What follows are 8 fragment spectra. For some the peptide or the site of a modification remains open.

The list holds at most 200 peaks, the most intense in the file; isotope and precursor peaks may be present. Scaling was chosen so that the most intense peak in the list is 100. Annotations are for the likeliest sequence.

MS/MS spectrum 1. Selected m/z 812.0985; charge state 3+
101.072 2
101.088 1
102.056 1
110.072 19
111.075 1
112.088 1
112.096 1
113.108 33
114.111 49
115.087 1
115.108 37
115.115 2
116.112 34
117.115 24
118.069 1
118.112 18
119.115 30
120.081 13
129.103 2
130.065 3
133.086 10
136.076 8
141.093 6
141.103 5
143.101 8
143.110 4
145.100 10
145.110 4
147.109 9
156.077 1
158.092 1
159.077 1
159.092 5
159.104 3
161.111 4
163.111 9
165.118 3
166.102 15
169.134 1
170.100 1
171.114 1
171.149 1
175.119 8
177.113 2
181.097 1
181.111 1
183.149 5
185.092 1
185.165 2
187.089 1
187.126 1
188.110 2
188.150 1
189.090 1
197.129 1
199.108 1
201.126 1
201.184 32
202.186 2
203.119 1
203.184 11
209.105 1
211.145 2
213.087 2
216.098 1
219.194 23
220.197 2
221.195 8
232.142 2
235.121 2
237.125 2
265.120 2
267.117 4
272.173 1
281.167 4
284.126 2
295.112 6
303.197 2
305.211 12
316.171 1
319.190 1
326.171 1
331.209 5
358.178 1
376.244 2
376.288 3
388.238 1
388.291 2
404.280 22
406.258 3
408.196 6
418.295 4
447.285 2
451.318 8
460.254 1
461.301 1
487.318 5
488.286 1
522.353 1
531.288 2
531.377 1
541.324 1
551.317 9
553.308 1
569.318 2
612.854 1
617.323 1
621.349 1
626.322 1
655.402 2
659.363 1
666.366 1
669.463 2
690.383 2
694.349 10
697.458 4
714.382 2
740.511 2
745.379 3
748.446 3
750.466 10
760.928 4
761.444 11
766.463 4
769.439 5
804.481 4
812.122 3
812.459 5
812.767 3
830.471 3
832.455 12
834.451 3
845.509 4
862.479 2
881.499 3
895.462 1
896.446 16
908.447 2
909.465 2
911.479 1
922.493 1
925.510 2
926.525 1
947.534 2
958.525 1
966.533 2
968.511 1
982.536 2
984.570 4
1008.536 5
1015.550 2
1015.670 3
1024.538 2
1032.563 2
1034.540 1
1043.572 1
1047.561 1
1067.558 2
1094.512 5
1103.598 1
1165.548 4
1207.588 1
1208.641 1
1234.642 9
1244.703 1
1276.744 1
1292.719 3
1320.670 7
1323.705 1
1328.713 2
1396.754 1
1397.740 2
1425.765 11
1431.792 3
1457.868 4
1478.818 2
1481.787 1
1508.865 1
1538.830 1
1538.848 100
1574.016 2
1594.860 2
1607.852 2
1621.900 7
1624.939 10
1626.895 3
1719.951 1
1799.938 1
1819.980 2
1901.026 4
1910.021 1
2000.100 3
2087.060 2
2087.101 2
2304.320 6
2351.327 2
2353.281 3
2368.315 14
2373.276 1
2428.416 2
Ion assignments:
y1: 175.119
y2: 232.142
y3: 331.209
y4: 460.254
y5: 531.288
y6: 694.349
y8++: 621.349
y9: 1328.713
y10: 1425.765
y11: 1538.848
b1: 404.280
y1-NH3: 158.092
y11-H2O++: 760.928
a1: 376.288
imm(E): 102.056
imm(R-NH3): 112.088
imm(Y): 136.076
tag ion: 305.211
reporter ion: 113.108
reporter ion: 114.111
reporter ion: 115.108
reporter ion: 115.115
reporter ion: 116.112
reporter ion: 117.115
reporter ion: 118.112
reporter ion: 119.115
Match: [iTRAQ8plex]-VMPIC[Methylthio]LPSK[iTRAQ8plex]DYAEVGR picked at isotope +2 (confident, 99%)
Share of listed intensity explained: 41% | Protein match: Haptoglobin (HP, P00738)

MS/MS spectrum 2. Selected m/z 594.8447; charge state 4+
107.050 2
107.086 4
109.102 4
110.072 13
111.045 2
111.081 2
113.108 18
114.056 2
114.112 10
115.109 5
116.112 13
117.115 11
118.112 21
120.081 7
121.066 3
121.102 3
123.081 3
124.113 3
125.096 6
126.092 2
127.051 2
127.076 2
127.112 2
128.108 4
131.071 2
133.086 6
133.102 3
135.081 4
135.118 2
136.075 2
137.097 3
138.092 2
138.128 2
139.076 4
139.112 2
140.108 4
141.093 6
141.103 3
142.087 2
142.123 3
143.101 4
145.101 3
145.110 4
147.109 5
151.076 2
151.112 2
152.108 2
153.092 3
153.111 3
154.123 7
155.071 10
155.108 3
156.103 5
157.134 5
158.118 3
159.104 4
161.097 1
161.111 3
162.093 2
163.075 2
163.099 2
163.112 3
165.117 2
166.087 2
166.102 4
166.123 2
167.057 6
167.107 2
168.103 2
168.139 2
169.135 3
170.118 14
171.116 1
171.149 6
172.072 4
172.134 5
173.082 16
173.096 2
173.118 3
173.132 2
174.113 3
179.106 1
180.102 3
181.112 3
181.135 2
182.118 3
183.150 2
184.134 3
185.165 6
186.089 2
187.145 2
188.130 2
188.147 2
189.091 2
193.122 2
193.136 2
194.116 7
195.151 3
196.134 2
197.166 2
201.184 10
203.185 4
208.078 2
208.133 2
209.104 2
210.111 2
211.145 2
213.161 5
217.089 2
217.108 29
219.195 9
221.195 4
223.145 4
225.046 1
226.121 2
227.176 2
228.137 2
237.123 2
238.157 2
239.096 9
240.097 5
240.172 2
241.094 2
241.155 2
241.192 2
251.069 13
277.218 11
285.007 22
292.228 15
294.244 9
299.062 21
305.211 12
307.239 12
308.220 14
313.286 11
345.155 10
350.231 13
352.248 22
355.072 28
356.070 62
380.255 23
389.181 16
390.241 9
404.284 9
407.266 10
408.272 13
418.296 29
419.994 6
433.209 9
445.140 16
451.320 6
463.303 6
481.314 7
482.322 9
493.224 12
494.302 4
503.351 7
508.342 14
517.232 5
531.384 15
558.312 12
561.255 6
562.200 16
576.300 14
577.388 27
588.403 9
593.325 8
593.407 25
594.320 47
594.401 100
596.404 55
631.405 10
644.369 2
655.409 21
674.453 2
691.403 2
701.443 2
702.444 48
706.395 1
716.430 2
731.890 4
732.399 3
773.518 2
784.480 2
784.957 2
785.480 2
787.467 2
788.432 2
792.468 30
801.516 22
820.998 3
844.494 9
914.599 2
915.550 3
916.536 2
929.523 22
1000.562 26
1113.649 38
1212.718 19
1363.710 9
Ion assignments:
y1: 451.320
y2: 508.342
y3: 655.409
y4: 792.468
y5: 929.523
y6: 1000.562
y7: 1113.649
y8: 1212.718
y9: 1363.710
y10++: 731.890
y11++: 788.432
b1: 418.296
b2: 531.384
b3: 588.403
b4: 702.444
b5: 801.516
b6: 914.599
b5-NH3: 784.480
a4: 674.453
a5: 773.518
imm(H): 110.072
tag ion: 305.211
reporter ion: 113.108
reporter ion: 114.112
reporter ion: 115.109
reporter ion: 116.112
reporter ion: 117.115
reporter ion: 118.112
reporter ion: 121.102
y10++ 13C: 732.399
Match: [iTRAQ8plex]-LLGNVLVC[Trioxidation]VLAHHFGK[iTRAQ8plex] (fairly confident, 90%)
Precursor mass error: -4.7 ppm | Share of listed intensity explained: 27% | Protein match: Hemoglobin subunit beta (HBB, P68871)

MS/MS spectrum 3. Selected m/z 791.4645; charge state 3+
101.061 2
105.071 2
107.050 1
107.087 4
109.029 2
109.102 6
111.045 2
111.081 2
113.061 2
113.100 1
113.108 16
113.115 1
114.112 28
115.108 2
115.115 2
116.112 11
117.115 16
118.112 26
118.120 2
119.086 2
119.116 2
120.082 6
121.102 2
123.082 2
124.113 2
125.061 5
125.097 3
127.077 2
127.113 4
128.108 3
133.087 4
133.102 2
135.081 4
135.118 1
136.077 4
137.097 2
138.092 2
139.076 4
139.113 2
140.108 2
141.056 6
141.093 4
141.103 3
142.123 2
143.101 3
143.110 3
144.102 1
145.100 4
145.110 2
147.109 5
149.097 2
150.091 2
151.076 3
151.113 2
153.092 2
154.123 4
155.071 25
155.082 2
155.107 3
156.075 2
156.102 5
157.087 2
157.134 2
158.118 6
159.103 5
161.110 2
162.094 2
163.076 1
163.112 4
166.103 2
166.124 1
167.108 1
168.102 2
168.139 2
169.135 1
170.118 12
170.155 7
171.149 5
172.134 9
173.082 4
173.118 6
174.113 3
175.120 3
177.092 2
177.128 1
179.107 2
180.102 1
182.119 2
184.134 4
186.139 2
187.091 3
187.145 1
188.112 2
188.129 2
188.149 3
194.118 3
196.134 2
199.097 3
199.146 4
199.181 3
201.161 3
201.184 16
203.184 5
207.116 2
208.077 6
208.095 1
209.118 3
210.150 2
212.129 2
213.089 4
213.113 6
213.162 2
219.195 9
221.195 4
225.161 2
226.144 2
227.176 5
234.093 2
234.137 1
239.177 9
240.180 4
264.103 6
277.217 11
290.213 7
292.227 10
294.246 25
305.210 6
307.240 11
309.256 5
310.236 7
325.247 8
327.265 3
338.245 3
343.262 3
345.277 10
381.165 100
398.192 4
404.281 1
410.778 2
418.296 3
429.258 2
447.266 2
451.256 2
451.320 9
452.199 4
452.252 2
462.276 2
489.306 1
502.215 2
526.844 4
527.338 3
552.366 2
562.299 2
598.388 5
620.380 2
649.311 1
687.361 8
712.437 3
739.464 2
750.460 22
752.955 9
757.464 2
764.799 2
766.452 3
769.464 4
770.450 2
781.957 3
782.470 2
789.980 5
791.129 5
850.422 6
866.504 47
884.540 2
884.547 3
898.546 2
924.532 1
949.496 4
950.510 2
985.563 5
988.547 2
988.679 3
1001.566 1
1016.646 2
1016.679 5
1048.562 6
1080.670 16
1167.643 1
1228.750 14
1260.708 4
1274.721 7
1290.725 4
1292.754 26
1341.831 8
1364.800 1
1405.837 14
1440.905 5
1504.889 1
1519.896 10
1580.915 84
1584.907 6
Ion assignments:
y1: 451.320
y2: 598.388
y3: 712.437
y4: 769.464
y5: 866.504
y9: 1290.725
b1: 452.252
b2: 884.547
b4: 1080.670
b6: 1292.754
b7: 1405.837
b8: 1504.889
b8++: 752.955
b4-CH4SO: 1016.679
b6-CH4SO: 1228.750
b7-CH4SO: 1341.831
b8-CH4SO: 1440.905
reporter ion: 113.108
reporter ion: 113.115
reporter ion: 114.112
reporter ion: 115.108
reporter ion: 115.115
reporter ion: 116.112
reporter ion: 117.115
reporter ion: 118.112
reporter ion: 118.120
reporter ion: 119.116
reporter ion: 121.102
Match: [iTRAQ8plex]-M[Oxidation]K[iTRAQ8plex]PVPDLVPGNFK[iTRAQ8plex] picked at isotope +2 (fairly confident, 90%)
Share of listed intensity explained: 25% | Protein match: Fibrinogen alpha chain (FGA, P02671)

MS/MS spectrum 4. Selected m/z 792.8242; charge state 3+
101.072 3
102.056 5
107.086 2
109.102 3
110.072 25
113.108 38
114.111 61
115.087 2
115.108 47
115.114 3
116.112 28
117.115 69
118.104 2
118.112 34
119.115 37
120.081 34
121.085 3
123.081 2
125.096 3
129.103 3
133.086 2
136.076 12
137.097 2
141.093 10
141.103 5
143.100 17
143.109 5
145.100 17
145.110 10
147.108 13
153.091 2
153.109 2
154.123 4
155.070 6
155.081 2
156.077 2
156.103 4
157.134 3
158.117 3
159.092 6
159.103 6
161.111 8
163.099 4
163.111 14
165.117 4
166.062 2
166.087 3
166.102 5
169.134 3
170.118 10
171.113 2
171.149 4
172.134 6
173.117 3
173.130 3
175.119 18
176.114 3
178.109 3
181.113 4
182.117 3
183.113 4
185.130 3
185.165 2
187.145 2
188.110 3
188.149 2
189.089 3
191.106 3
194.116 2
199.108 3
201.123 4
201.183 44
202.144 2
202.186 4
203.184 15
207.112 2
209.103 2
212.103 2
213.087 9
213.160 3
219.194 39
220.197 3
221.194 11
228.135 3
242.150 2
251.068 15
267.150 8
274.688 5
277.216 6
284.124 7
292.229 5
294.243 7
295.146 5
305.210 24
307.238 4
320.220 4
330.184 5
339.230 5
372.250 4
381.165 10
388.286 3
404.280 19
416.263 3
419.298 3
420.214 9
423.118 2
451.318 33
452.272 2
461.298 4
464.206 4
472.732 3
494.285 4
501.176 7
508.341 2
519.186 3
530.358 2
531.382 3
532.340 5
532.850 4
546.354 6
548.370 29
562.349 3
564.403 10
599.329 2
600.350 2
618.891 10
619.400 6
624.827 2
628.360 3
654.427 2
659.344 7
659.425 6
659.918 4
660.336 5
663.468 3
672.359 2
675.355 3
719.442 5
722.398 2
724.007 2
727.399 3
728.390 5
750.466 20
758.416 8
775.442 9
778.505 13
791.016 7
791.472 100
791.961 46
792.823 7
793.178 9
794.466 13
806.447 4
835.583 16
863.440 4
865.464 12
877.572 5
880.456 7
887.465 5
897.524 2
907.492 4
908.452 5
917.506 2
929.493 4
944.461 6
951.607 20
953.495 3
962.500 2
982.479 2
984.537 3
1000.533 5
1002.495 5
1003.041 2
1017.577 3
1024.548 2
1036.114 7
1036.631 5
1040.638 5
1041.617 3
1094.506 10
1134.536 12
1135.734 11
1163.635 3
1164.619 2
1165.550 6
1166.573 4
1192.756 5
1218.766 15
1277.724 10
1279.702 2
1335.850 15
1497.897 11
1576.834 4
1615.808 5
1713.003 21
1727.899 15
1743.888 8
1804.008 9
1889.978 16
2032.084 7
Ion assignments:
y1: 451.318
y2: 564.403
y3: 663.468
y4: 778.505
y5: 877.572
y6: 1040.638
b1: 404.280
b3: 951.607
b4++: 532.850
b5: 1135.734
b6++: 618.891
b7: 1335.850
b10: 1713.003
b6-H2O: 1218.766
b7-H2O++: 659.425
b7-NH3++: 659.918
b11-H2O++: 897.524
imm(Y): 136.076
tag ion: 305.210
reporter ion: 113.108
reporter ion: 114.111
reporter ion: 115.108
reporter ion: 115.114
reporter ion: 116.112
reporter ion: 117.115
reporter ion: 118.104
reporter ion: 118.112
reporter ion: 119.115
Match: [iTRAQ8plex]-VK[iTRAQ8plex]DLATVYVDVLK[iTRAQ8plex] picked at isotope +1 (confident, 99%)
Share of listed intensity explained: 32% | Protein match: Apolipoprotein A-I (APOA1, P02647)

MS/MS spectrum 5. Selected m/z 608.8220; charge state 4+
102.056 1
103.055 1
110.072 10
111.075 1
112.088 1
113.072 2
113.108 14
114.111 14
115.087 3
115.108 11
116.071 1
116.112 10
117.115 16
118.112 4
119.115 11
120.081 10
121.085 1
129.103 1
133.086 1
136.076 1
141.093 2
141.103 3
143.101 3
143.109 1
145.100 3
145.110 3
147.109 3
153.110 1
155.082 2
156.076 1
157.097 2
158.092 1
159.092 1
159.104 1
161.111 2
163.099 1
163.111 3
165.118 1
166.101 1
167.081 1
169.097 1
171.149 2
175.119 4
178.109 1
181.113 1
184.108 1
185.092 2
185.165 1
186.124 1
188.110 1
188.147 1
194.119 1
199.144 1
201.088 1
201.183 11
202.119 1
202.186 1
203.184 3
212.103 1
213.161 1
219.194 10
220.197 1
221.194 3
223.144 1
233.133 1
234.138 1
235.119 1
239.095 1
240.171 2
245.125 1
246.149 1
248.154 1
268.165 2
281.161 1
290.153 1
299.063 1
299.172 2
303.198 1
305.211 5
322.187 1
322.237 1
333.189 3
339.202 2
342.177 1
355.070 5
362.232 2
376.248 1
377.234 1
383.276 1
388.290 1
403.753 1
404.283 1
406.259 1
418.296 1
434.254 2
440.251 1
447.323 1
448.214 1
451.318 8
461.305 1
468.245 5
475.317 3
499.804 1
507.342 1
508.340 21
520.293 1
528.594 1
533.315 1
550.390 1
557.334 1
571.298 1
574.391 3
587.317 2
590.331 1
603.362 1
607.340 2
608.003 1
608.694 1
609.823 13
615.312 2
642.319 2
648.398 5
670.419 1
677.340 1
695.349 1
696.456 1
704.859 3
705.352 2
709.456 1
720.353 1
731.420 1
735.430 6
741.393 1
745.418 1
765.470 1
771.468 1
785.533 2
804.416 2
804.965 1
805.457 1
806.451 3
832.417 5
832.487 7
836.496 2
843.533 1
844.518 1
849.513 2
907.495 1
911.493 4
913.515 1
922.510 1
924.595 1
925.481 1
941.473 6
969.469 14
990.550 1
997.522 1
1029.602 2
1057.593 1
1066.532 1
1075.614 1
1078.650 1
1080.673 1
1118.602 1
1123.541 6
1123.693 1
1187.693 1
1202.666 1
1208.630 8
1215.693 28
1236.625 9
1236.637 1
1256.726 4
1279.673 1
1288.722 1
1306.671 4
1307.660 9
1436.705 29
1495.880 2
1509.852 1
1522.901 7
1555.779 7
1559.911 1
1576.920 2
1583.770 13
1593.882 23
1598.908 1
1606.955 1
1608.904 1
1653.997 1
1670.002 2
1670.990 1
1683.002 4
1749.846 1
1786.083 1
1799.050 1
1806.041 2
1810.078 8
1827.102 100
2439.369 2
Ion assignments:
y1: 451.318
y2: 508.340
b1: 434.254
b4: 695.349
b5: 832.417
b6: 969.469
b8: 1123.541
b9: 1236.625
b10: 1307.660
b11: 1436.705
b12: 1583.770
b12+++: 528.594
b4-H2O: 677.340
b14-H2O: 1749.846
a1: 406.259
a5: 804.416
a6: 941.473
a9: 1208.630
a10: 1279.673
a12: 1555.779
int. PGI: 268.165
int. PGIA: 339.202
int. PGIAE: 468.245
int. PGIAEF: 615.312
imm(E): 102.056
imm(H): 110.072
imm(R-NH3): 112.088
tag ion: 305.211
reporter ion: 113.108
reporter ion: 114.111
reporter ion: 115.108
reporter ion: 116.112
reporter ion: 117.115
reporter ion: 118.112
reporter ion: 119.115
imm(H) 13C: 111.075
Match: [iTRAQ8plex]-ESSSHHPGIAEFPSRGK[iTRAQ8plex] picked at isotope +1 (fairly confident, 90%)
Share of listed intensity explained: 37% | Protein match: Fibrinogen alpha chain (FGA, P02671)

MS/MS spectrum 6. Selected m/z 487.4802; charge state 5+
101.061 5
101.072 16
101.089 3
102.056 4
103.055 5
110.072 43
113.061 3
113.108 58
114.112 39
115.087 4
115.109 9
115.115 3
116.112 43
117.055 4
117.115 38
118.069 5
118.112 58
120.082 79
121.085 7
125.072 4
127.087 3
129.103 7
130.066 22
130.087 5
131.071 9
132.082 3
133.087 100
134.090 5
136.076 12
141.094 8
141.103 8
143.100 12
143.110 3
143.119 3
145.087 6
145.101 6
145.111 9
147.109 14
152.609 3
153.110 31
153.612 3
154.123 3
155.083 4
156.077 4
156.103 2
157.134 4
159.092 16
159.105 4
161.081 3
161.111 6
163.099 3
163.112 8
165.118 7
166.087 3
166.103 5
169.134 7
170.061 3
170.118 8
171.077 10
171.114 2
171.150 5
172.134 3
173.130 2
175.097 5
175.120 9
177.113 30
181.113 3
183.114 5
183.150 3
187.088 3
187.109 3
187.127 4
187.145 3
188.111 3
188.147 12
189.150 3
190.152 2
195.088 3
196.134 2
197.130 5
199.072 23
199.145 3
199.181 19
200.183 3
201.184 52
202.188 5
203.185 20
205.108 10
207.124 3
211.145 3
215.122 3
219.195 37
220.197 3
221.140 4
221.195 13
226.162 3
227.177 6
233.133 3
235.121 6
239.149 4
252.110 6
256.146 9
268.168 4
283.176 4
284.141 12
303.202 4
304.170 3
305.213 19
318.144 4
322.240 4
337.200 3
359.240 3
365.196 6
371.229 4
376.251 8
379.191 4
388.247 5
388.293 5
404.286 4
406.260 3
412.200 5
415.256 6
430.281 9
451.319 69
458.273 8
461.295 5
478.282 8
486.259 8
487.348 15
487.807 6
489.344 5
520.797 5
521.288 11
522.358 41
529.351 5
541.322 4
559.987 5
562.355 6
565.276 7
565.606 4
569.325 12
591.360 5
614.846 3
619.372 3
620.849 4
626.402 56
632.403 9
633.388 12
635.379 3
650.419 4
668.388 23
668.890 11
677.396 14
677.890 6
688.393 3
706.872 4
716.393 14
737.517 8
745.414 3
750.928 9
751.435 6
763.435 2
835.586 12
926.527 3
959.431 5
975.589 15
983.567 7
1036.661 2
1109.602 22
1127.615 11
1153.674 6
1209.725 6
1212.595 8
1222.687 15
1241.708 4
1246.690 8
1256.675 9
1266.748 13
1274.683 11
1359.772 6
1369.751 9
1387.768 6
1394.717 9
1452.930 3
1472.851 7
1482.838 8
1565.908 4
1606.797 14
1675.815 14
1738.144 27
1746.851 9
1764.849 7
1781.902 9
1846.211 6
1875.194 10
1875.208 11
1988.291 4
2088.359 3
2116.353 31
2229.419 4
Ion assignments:
y1: 451.319
y1++: 226.162
y2: 522.358
y3: 650.419
b2: 227.177
b5: 478.282
b6: 591.360
b9: 1209.725
b10: 1266.748
b11++: 677.396
b12++: 750.928
y3-H2O: 632.403
y3-NH3: 633.388
b11-H2O++: 668.388
b12-H2O: 1482.838
a2: 199.181
int. GGH: 252.110
int. LGGH: 365.196
int. PWQ: 412.200
int. DAK[iTRAQ8plex]: 619.372
imm(Q): 101.072
imm(H): 110.072
imm(W): 159.092
tag ion: 305.213
reporter ion: 113.108
reporter ion: 114.112
reporter ion: 115.109
reporter ion: 115.115
reporter ion: 116.112
reporter ion: 117.115
reporter ion: 118.112
a2 13C: 200.183
b11-H2O++ 13C: 668.890
b12++ 13C: 751.435
Match: ILGGHLDAK[iTRAQ8plex]GSFPWQAK[iTRAQ8plex] (confident, 99%)
Precursor mass error: -5.9 ppm | Share of listed intensity explained: 31%

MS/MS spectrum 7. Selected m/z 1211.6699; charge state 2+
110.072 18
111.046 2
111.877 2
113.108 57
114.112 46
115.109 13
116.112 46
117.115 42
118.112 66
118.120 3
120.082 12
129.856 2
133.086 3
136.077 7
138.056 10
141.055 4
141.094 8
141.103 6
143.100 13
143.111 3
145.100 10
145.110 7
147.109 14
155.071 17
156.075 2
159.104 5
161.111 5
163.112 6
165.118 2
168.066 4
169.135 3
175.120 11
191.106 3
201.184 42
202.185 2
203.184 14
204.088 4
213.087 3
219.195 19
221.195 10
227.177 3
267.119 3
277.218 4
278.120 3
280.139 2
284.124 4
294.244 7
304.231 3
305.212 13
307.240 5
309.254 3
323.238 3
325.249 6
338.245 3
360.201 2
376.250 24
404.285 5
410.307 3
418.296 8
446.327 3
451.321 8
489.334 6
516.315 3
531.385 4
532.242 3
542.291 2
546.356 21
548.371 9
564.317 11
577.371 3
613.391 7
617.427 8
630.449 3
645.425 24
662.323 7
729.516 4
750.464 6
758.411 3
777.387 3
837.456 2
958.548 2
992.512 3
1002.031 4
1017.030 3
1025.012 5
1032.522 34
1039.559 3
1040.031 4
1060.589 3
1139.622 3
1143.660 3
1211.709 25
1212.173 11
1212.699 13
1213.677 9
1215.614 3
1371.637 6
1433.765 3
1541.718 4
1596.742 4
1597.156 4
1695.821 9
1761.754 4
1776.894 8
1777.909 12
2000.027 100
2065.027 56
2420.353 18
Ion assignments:
y1: 175.120
y4: 516.315
b1: 376.250
b2: 489.334
b3: 546.356
b4: 645.425
a4: 617.427
imm(Y): 136.077
tag ion: 305.212
reporter ion: 113.108
reporter ion: 114.112
reporter ion: 115.109
reporter ion: 116.112
reporter ion: 117.115
reporter ion: 118.112
reporter ion: 118.120
Match: [iTRAQ8plex]-ALGVPSSPYTWLTVEVLER picked at isotope +1 (leaning, 75%)

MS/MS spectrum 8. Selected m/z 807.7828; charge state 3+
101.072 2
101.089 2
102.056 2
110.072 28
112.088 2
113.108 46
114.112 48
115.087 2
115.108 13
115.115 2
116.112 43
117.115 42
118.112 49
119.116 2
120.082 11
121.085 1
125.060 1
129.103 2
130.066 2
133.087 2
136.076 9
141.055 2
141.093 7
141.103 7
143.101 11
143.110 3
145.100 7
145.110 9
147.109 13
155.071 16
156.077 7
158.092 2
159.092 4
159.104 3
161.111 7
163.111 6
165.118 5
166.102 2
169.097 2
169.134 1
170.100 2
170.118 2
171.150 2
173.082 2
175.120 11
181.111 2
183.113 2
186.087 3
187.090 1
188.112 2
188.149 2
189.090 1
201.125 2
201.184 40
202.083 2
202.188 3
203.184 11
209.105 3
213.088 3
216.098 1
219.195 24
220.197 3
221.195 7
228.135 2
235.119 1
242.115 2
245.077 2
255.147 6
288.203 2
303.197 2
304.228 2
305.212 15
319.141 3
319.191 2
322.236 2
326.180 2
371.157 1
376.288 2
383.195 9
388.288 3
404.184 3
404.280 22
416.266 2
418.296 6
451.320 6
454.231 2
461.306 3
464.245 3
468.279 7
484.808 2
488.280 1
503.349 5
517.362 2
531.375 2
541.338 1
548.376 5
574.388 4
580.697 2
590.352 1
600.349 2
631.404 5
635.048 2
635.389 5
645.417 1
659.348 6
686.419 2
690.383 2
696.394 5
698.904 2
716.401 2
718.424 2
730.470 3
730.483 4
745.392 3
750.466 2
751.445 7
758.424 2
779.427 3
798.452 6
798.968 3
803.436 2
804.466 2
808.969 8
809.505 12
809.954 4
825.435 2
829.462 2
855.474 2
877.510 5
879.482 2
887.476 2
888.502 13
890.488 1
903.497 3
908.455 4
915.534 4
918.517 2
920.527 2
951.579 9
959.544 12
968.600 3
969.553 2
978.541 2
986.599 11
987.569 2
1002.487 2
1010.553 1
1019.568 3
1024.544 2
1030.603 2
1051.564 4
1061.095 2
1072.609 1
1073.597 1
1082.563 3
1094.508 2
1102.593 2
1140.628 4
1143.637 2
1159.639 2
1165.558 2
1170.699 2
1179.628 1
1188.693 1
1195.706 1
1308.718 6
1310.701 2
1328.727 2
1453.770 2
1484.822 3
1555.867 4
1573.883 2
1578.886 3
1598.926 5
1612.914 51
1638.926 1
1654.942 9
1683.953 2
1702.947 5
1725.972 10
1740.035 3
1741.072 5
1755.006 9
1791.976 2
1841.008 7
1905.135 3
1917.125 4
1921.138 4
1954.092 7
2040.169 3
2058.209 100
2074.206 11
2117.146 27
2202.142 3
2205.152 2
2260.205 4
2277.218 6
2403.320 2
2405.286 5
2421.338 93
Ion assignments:
y1: 175.120
y2: 288.203
y8: 968.600
y8++: 484.808
y12++: 698.904
y14++: 798.968
y15: 1725.972
y16: 1841.008
y17: 1954.092
b1: 468.279
b3: 696.394
b4: 825.435
b10: 1453.770
y1-NH3: 158.092
y8-NH3: 951.579
b16-NH3: 2117.146
imm(E): 102.056
imm(R-NH3): 112.088
imm(Y): 136.076
tag ion: 305.212
reporter ion: 113.108
reporter ion: 114.112
reporter ion: 115.108
reporter ion: 115.115
reporter ion: 116.112
reporter ion: 117.115
reporter ion: 118.112
reporter ion: 119.116
Match: [iTRAQ8plex]-YIDETVNSNIPTNLRVLR (tentative, 50%)

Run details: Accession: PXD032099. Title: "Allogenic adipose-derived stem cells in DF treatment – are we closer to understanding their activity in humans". Biological source: Homo sapiens. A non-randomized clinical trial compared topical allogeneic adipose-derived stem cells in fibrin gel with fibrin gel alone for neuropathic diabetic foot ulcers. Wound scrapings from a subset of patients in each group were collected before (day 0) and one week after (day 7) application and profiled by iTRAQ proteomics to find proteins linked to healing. Digestion: trypsin. Mass spectrometer used: Q Exactive. The software merged each recognised isotope cluster into one peak at charge 1.